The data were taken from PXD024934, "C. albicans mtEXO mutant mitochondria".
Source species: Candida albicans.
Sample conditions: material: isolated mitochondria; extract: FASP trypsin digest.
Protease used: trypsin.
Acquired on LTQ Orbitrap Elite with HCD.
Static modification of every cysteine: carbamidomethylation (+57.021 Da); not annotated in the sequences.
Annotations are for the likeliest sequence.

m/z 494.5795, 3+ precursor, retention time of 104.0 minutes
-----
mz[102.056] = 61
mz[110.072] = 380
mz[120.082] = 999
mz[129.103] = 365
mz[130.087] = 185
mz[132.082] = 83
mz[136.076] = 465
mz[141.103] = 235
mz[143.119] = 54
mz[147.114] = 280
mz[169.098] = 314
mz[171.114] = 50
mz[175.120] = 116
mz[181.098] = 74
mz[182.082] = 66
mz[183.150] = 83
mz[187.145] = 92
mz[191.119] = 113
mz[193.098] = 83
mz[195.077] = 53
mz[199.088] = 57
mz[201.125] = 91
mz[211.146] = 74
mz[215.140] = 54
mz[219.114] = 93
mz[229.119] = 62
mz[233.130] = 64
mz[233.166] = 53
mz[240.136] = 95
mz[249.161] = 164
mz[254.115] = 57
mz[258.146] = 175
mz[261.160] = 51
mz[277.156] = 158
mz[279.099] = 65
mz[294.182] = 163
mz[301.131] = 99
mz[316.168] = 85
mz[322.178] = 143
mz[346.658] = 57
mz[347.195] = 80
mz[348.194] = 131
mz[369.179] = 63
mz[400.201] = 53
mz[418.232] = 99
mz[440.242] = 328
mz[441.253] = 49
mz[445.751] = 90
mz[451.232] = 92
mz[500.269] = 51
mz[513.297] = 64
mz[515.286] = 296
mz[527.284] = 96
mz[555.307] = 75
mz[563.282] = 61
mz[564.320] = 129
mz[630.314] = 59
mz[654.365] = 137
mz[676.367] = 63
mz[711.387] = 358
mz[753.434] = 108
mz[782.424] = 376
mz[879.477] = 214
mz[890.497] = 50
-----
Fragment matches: 147.114 is y1, 347.195 is y3, 418.232 is y4, 515.286 is y5, 258.146 is y5^2, 630.314 is y6, 277.156 is b2, 348.194 is b3, 129.103 is y1-H2O, 130.087 is y1-NH3, 249.161 is a2, 240.136 is int PAA, 369.179 is int PAAE, 102.056 is E immonium, 120.082 is F immonium, 136.076 is Y immonium
Candidate: LYAFEDLDPAAEK
Posterior probability: 0.99
Modifications: none
Theoretical neutral mass: 1480.7086 Da
Bond coverage: 7 of 12
Protein match: Succinate--CoA ligase [ADP-forming] subunit beta, mitochondrial (LSC2, A0A1D8PTB5)
Location: 394-406
Likely also present: NPTIYHVVNFFK, 3+, precursor 493.60. Ions: 294.182 is y2, 441.253 is y3, 654.365 is y5, 753.434 is y6, 890.497 is y7